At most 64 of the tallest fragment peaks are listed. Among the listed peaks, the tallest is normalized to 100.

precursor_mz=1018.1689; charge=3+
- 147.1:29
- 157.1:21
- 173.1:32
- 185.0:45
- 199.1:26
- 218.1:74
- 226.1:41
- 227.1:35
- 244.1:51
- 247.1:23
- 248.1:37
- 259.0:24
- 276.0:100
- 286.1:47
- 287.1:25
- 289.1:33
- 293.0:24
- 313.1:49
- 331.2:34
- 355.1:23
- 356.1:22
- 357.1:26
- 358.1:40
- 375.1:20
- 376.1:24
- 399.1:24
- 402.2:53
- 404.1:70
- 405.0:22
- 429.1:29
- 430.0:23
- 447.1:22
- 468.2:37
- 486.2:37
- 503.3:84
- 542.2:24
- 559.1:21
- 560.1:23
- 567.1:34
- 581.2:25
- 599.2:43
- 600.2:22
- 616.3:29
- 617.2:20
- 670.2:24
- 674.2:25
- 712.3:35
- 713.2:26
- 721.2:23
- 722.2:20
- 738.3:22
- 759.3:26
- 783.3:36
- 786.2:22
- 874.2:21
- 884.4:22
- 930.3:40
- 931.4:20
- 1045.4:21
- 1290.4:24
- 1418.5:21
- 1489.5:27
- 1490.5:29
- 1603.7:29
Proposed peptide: DC(+57.02)QYTALLEDKILAEDEDGNE(+14.02)ITALAK [85%] or another sequence or form [15%]
Mods: carbamidomethylation on C2 and methylation on E21
Bonds covered: 13 of 26
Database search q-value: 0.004
Residues the ladder does not order: D1-C2, T5-A14, E15-E17, G19-N20
Explained peaks:
mz,ion
276.0,b(2)
503.3,y(5)
218.1,y(2)
404.1,b(3)
402.2,y(4)
313.1,y(3)-18
930.3,y(9)
248.1,a(2)
567.1,b(4)
331.2,y(3)
616.3,y(6)
147.1,y(1)
759.3,y(7)
376.1,a(3)
721.2,b(6)-18
405.0,b(3) isotope
1045.4,y(10)
1418.5,y(13)
931.4,y(9) isotope

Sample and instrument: The study covers Vibrio cholerae O1 biovar El Tor str. N16961 and Vibrio phage ICP1_2006_E. Digestion: trypsin. Spectra from Orbitrap Fusion Lumos, fragmentation method HCD. The fragment scans are low resolution (about ±0.5 m/z).